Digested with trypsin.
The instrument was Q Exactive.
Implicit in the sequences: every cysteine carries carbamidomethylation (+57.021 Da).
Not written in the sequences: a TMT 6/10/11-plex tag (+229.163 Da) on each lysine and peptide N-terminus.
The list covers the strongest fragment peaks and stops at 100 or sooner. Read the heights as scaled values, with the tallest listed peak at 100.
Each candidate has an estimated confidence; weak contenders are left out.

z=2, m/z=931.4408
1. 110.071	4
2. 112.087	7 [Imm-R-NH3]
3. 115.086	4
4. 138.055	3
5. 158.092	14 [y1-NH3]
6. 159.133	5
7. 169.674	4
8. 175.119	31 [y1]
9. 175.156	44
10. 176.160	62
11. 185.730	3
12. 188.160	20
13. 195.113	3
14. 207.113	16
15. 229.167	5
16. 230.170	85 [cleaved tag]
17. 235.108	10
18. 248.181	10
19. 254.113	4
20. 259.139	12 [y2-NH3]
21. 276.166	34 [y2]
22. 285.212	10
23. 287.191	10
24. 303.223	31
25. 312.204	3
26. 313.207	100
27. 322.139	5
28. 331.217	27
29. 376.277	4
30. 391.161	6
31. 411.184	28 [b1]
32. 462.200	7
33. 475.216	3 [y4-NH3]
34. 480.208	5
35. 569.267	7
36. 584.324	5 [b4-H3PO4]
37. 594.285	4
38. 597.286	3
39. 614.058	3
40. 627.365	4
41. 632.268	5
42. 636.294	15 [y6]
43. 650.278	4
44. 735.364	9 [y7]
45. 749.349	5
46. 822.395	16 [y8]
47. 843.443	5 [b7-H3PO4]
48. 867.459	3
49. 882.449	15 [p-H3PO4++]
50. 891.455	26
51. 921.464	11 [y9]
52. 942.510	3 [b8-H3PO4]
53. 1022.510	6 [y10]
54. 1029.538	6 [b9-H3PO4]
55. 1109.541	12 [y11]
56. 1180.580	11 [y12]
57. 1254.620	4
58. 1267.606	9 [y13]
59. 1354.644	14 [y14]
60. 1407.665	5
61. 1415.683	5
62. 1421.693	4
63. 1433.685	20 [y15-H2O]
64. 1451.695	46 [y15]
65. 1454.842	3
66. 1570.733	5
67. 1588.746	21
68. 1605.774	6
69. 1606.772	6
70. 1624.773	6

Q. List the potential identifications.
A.
  T[Phospho]PSSASTVSVGSSETR | 0.99

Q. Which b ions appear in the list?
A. b1.

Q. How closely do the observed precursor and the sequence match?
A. Error in ppm: +0.1 (calculated m/z 931.4407).

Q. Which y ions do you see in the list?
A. y1, y2, y6, y7, y8, y9, y10, y11, y12, y13, y14 and y15.